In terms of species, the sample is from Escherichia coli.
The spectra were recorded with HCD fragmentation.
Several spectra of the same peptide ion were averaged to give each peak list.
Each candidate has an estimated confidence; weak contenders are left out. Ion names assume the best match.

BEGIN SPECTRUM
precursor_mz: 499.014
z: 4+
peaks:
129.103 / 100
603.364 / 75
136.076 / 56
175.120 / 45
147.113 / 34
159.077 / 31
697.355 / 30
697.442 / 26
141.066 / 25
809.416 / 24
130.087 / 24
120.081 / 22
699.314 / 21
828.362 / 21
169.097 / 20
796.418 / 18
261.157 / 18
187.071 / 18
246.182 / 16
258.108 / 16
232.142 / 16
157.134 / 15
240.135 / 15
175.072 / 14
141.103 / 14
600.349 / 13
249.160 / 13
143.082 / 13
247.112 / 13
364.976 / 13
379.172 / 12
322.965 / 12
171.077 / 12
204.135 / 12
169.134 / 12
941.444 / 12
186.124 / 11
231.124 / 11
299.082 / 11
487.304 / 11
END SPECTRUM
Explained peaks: y1-18 (129.103), y1-17 (130.087), y1 (147.113), y2-18 (186.124), y2 (204.135), y3 (261.157), b7 (697.355), b8 (796.418)
Possible identities:
1. Q[Gln->pyro-Glu]ATKGEVVSHIASDNVLGGK (high)
Molecular formula: C85H141N25O30
Calculated monoisotopic mass: 1992.0276 Da
Share of listed intensity explained: 28%
Source protein: Ribose import binding protein RbsB (rbsB, P02925)
Protein positions: 116-135
Stretches of unproven order: Q1-V7, S9-L17